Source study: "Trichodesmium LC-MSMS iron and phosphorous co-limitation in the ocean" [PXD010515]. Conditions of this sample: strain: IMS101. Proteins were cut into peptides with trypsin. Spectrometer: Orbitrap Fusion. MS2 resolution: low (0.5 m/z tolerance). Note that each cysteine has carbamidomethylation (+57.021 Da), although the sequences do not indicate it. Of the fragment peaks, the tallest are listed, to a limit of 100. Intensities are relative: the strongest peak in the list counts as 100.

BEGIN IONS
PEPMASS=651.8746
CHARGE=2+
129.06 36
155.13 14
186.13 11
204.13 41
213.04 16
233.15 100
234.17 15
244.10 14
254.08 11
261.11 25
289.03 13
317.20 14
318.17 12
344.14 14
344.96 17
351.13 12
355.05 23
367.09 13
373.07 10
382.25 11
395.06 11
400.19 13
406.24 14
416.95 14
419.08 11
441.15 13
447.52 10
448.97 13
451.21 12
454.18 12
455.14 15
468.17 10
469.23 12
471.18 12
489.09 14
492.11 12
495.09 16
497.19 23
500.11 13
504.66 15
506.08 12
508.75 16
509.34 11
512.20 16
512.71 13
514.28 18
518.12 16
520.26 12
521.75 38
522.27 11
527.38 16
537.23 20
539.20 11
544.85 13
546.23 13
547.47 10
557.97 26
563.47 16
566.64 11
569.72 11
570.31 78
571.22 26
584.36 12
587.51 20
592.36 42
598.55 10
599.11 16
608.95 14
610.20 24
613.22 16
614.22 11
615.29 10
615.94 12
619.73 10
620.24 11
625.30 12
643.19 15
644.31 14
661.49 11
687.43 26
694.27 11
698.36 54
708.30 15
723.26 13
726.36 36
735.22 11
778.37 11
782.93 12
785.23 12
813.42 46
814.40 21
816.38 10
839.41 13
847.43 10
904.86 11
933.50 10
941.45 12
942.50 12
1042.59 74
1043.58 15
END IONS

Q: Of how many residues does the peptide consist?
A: 12 residues in total.

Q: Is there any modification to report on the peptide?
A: No, none to report.

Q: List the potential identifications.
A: FLTQDKPGVIGK (99%)

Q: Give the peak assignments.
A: 204.13 [y2]; 317.20 [y3]; 570.31 [y6]; 698.36 [y7]; 813.42 [y8]; 941.45 [y9]; 1042.59 [y10]; 521.75 [y10++]; 261.11 [b2]; 129.06 [y1-H2O]; 186.13 [y2-H2O]; 344.14 [b3-H2O]; 233.15 [a2]; 571.22 [y6 isotope]; 814.40 [y8 isotope]; 1043.58 [y10 isotope]

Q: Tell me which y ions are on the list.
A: y2, y3, y6, y7, y8, y9 and y10.

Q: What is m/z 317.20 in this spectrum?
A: m/z 317.20 is identified as y3, representing the last 3 residues (IGK), charge 1+.